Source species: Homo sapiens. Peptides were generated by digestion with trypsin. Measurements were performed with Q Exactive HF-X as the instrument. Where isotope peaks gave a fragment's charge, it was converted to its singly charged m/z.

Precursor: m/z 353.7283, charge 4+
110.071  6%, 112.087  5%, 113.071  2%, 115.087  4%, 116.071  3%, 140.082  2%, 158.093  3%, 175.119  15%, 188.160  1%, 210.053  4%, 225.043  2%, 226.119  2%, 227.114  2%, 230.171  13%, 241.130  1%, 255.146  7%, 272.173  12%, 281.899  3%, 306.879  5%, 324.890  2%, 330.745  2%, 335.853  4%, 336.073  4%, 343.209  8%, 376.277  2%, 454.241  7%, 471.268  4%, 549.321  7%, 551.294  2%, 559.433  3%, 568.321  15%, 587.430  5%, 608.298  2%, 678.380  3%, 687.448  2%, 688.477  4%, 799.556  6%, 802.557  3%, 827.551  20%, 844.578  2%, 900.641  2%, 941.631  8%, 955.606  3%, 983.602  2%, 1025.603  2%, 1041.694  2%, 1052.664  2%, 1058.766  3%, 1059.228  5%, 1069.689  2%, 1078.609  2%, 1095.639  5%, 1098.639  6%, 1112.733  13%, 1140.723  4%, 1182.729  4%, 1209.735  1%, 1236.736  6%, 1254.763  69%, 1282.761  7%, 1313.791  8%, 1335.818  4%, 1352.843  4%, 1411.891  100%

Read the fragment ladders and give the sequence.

The 4+ precursor at m/z 353.7283 corresponds to a neutral mass of 1410.884 Da.

Reading the y ions from the C-terminus, with water plus a proton (19.018) as the start:
y1 175.119: +156.101 = R
y2 272.173: +97.054 = P
y3 343.209: +71.036 = A
y4 471.268: +128.059 = Q
y5 568.321: +97.053 = P
From the last y ion to the whole peptide (MH+): 843.57 = a gap of unknown composition

b ions: N-terminus first, starting mass one proton (1.007):
b1 587.430: +586.423 = K(+229.16) with the terminal +229.16
b2 688.477: +101.047 = T
b3 844.578: +156.101 = R
b4 941.631: +97.053 = P
b5 1069.689: +128.058 = Q
b6 1140.723: +71.034 = A
End of the b ladder to MH+ - H2O: 253.16 = possibly P + R (order not shown)

This spectrum was matched to [TMT6plex]-K[TMT6plex]TRPQAPR, which has a computed mass of 1410.883 Da.

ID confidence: 99%
Labelled peaks:
112.087  imm R-NH3
158.093  y(1)-NH3
175.119  y(1)
230.171  intact tag
255.146  y(2)-NH3
272.173  y(2)
343.209  y(3)
454.241  y(4)-NH3
471.268  y(4)
551.294  y(5)-NH3
559.433  a(1)
568.321  y(5)
587.430  b(1)
688.477  b(2)
827.551  b(3)-NH3
844.578  b(3)
941.631  b(4)
1041.694  a(5)
1052.664  b(5)-NH3
1069.689  b(5)
1112.733  a(6)
1140.723  b(6)
1411.891  parent